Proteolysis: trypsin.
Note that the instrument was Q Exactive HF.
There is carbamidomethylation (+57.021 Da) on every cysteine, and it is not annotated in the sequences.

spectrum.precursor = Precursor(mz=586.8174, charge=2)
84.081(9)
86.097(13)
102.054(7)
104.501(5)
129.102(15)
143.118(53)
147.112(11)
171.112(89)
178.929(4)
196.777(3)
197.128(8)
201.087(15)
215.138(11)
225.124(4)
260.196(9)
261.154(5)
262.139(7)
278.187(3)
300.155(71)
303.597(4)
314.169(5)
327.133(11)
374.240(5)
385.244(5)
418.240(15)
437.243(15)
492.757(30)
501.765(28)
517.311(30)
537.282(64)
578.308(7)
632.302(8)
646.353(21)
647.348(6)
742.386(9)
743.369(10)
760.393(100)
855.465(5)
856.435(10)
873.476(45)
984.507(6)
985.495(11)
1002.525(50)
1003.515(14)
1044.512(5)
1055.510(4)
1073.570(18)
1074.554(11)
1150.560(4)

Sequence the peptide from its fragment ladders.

The 2+ precursor at m/z 586.8174 corresponds to a neutral mass of 1171.620 Da.

y-ion ladder, read starting at the C-terminus, from H2O plus a proton (19.018):
y1 147.112: +128.094 = K
y2 262.139: +115.027 = D
y3 418.240: +156.101 = R
y4 517.311: +99.071 = V
y5 646.353: +129.042 = E
y6 760.393: +114.040 = N
y7 873.476: +113.083 = L/I
y8 1002.525: +129.049 = E
Interval from the last y ion to the full peptide (MH+): 170.10 = a gap (could be A + V, or G + L/I, in either order)

b fragments, read from the N-terminus, starting with one proton (1.007):
b2 171.112: +170.105 = a gap (could be A + V, or G + L/I, in either order)
b3 300.155: +129.043 = E

From these steps alone: <170.105>ELNEVRDK. Each L may be isoleucine.

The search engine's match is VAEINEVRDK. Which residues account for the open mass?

170.105 Da is VA, whose residues add up to 170.106.
Peptide mass: 1171.620 Da (calculated).

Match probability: 99%
Labelled peaks: 147.112 -> y1 | 262.139 -> y2 | 418.240 -> y3 | 517.311 -> y4 | 646.353 -> y5 | 760.393 -> y6 | 873.476 -> y7 | 437.243 -> y7++ | 1002.525 -> y8 | 501.765 -> y8++ | 537.282 -> y9++ | 171.112 -> b2 | 300.155 -> b3 | 129.102 -> y1-H2O | 742.386 -> y6-H2O | 743.369 -> y6-NH3 | 855.465 -> y7-H2O | 984.507 -> y8-H2O | 985.495 -> y8-NH3 | 492.757 -> y8-H2O++ | 143.118 -> a2 | 578.308 -> precursor-NH3++ | 201.087 -> int(AE) | 314.169 -> int(AEI) | 84.081 -> immonium K-NH3 | 86.097 -> immonium L/I | 102.054 -> immonium E